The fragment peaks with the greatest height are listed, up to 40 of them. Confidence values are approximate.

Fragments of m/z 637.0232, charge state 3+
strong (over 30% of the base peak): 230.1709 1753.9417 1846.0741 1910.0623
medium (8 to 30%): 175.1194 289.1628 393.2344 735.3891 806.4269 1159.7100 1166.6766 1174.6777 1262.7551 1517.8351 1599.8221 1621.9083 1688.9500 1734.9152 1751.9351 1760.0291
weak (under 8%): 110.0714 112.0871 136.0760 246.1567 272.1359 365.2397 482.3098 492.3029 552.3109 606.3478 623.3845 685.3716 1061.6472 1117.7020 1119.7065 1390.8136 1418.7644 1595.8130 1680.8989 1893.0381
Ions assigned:
ion	m/z
y1+	175.12
y2+	289.16
y8+	1174.68
b1+	393.23
b2+	492.30
b3+	606.35
b4+	735.39
b5+	806.43
b7+	1262.76
b8+	1390.81
y2-NH3+	272.14
a1+	365.24
immonium R-NH3	112.09
immonium Y	136.08
cleaved tag	230.17
Hits:
- (tmt)-YVNEAVK(tmt)QTENR, probability 99%
Formula: C77[13C]8H139N21[15N]2O26
Mass error: +0.4 ppm
Matched intensity: 34%
Cleavages seen: 9 of 11
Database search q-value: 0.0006
From protein: Rho guanine nucleotide exchange factor 11 (ARHGEF11, O15085)
Species: Homo sapiens

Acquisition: The sample under study is from Homo sapiens. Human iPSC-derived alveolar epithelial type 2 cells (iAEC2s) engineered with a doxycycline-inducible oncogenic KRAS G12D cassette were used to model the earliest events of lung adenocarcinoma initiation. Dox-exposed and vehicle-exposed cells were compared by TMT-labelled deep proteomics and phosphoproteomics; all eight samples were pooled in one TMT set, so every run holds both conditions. Experimental condition: strain: iPSC line with NKX2-1 GFP and SFTPC tdTomato reporters; material: iPSC-derived alveolar epithelial type 2 cells; genotype: doxycycline-inducible KRAS G12D in AAVS1; extract: whole proteome; tmt mix: doxycycline vs vehicle. Cleaved with trypsin. Measured on Q Exactive HF-X. Multiply charged fragments may be listed at their singly charged m/z, since the data were charge-deconvoluted.